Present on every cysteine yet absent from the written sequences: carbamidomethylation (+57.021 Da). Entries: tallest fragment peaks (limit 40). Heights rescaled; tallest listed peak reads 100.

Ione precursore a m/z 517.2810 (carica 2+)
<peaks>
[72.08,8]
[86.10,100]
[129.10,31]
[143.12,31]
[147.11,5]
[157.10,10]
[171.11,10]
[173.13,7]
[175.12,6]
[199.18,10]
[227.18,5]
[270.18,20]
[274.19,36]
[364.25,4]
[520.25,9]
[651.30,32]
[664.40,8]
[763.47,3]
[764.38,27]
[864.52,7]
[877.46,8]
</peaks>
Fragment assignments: y_1 (175.12), y_2 (274.19), y_4 (520.25), y_5 (651.30), y_6 (764.38), y_7 (877.46), b_2 (157.10), b_3 (270.18), a_2 (129.10), int(IL-CO) (199.18), int(IL) (227.18), imm. V (72.08), imm. L/I (86.10)
What it could be:
1. GVILMMDVR (prob. 99%)
Formula: C44H80N12O12S2
Monoisotopic mass: 1032.5460 Da
Mass error: +1.4 ppm
Intensity explained: 81%
Bonds covered: 6 of 8
From protein: Probable GTP-binding protein EngB (engB, Q88RK5)
Residues: 115-123
Order not shown by the fragments: G1-V2, M6-D7

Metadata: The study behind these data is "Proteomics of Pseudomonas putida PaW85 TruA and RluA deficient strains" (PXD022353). Organism of origin: Pseudomonas putida KT2440. Sample details: strain: PaW85 (KT2440 isogenic); material: whole cells; genotype: wild type; medium: M9 glucose + casamino acids; time: mid-log phase. Protease used: trypsin. Data acquired on LTQ Orbitrap XL.